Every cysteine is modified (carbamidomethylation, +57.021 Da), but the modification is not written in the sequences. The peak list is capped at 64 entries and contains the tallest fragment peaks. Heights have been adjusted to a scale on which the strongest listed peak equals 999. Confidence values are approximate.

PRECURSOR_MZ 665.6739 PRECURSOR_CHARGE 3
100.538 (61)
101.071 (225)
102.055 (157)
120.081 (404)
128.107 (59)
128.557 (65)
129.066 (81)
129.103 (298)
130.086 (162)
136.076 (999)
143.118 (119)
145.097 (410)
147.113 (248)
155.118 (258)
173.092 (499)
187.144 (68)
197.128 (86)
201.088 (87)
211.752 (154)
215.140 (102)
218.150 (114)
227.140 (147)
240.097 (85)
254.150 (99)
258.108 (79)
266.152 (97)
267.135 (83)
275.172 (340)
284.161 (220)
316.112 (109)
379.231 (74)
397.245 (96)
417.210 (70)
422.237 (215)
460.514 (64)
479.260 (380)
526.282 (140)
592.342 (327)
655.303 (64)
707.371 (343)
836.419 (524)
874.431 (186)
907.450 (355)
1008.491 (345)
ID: [Delta:H(2)C(2)]-EKIEQYGLTAEDLGFGAK
Match probability: 80%
Could also be: something unlisted (confidence 20%)
Observed mass: 1994.000 Da
Ions assigned: Imm-Q 101.071 | Imm-E 102.055 | Imm-F 120.081 | internal-GA 129.066 | y1-H2O 129.103 | y1-NH3 130.086 | Imm-Y 136.076 | internal-TA-CO 145.097 | y1 147.113 | internal-TA 173.092 | internal-LT-CO 187.144 | internal-LT-H2O 197.128 | internal-AE 201.088 | internal-LT 215.140 | y2 218.150 | internal-EQ-H2O 240.097 | internal-EQ 258.108 | b2-H2O 266.152 | b2-NH3 267.135 | y3 275.172 | b2 284.161 | internal-AED 316.112 | b3-H2O 379.231 | b3 397.245 | y4 422.237 | y5 479.260 | b4 526.282 | y6 592.342 | y7 707.371 | y8 836.419 | b7 874.431 | y9 907.450 | y10 1008.491

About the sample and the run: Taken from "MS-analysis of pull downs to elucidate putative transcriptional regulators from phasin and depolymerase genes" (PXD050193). Organism(s): Cupriavidus necator H16. The sample: strain: Re2058/pCB113 (derived from H16); material: promoter pull-down eluate from crude protein extract; medium: mineral salts medium with canola oil and urea; treatment: promoter DNA pull-down. The sample was digested using trypsin. Instrument | Q Exactive HF. Where isotope peaks gave a fragment's charge, it was converted to its singly charged m/z.